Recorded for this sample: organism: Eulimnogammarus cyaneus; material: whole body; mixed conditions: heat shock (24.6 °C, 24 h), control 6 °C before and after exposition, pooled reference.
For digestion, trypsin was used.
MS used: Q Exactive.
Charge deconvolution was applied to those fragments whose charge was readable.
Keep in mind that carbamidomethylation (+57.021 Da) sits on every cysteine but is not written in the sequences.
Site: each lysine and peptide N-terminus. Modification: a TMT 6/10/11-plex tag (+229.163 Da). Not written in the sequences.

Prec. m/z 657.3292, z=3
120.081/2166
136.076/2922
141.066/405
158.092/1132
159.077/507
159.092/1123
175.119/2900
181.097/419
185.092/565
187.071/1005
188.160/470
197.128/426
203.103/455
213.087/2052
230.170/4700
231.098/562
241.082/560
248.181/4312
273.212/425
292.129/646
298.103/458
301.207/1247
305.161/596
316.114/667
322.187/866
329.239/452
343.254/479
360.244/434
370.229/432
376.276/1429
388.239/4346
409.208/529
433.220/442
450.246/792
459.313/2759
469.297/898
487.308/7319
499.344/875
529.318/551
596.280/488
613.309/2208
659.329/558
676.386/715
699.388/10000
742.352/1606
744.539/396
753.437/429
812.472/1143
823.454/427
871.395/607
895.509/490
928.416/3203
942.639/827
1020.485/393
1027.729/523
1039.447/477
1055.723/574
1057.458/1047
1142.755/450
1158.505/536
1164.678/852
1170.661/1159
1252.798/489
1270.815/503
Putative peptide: ASVPDLTEGEEYQFR
Match confidence: 99%
Other candidates: none
PTMs: only the fixed ones
Chemical formula: C84[13C]4H133N20[15N]O30
Precursor mass error: +1.3 ppm
Bonds covered: 13 of 14
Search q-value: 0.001
Measured neutral mass: 1968.966 Da
Stretches of unproven order: P4-D5
Fragment ions:
- 699.388: b5
- 487.308: b3
- 230.170: intact tag
- 388.239: b2
- 928.416: y7
- 136.076: Y immonium
- 175.119: y1
- 459.313: a3
- 613.309: y4
- 120.081: F immonium
- 213.087: PD internal
- 742.352: y5
- 301.207: b1
- 812.472: b6
- 158.092: y1-17
- 1057.458: y8
- 187.071: EG internal
- 469.297: b3-18
- 322.187: y2
- 450.246: y3
- 316.114: EGE internal
- 292.129: YQ internal
- 871.395: y6
- 305.161: y2-17
- 185.092: PD-28 internal
- 231.098: TE internal
- 1158.505: y9
- 159.077: EG-28 internal
- 895.509: b7-18
- 596.280: y4-17
- 1039.447: y8-18
- 298.103: EGE-18 internal
- 203.103: TE-28 internal
- 433.220: y3-17
- 360.244: a2
- 370.229: b2-18
- 197.128: VP internal
- 273.212: a1